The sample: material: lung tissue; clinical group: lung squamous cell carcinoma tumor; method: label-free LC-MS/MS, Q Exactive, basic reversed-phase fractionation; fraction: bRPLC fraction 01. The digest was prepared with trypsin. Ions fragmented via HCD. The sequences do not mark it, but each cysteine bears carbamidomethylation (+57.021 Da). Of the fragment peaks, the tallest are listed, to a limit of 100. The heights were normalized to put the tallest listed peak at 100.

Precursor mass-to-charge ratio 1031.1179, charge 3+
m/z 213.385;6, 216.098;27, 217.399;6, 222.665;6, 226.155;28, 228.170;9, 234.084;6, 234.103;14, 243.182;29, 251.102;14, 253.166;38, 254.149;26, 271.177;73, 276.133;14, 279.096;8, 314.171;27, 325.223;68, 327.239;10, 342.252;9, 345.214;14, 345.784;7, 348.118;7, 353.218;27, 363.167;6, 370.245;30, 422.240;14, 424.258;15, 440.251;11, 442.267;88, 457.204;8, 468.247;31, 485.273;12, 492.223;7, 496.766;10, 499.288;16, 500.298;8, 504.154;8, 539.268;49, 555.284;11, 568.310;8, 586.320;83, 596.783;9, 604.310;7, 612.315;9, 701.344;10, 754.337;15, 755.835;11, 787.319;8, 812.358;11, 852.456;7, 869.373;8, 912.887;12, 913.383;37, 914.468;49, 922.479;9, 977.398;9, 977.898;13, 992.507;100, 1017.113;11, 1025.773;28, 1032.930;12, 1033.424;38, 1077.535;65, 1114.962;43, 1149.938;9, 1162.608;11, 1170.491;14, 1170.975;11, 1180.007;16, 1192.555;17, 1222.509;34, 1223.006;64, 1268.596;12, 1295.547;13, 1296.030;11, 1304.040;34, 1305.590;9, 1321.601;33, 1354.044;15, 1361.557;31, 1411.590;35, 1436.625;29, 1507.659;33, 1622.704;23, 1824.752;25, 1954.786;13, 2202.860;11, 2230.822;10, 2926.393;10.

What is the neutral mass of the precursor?
3090.332 Da. Working: subtract the proton mass 1.00728 from the m/z, then multiply by 3.

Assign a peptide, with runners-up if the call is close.
[Carbamyl]-KVVDYSQFQESDDADEDYGRDSGPPTK
Match confidence: 0.99

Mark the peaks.
  216.098 int. SQ
  243.182 a2
  251.102 int. YS
  253.166 b2-H2O
  254.149 b2-NH3
  271.177 b2
  276.133 int. QF
  279.096 int. DY
  314.171 int. VVD
  342.252 a3
  345.214 y3
  353.218 b3-NH3
  363.167 int. SQF
  370.245 b3
  424.258 y4-H2O
  442.267 y4
  468.247 b4-NH3
  485.273 b4
  492.223 int. DYGR
  499.288 y5
  539.268 y10^2
  568.310 y6-H2O
  586.320 y6
  596.783 y11^2
  701.344 y7
  754.337 y14^2
  912.887 y17^2
  914.468 y9
  977.398 y18^2
  977.898 y18^2 isotope
  1077.535 y10
  1114.962 y20^2
  1170.491 y21-NH3^2
  1192.555 y11
  1222.509 y22^2
  1223.006 y22^2 isotope
  1304.040 y23^2
  1321.601 y12
  1361.557 y24^2
  1436.625 y13
  1507.659 y14
  1622.704 y15
  1824.752 y17

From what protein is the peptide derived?
Nuclear ubiquitous casein and cyclin-dependent kinase substrate 1 (NUCKS1, Q9H1E3), residues 9 to 35.

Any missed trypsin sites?
missed=2; after K1 and R20.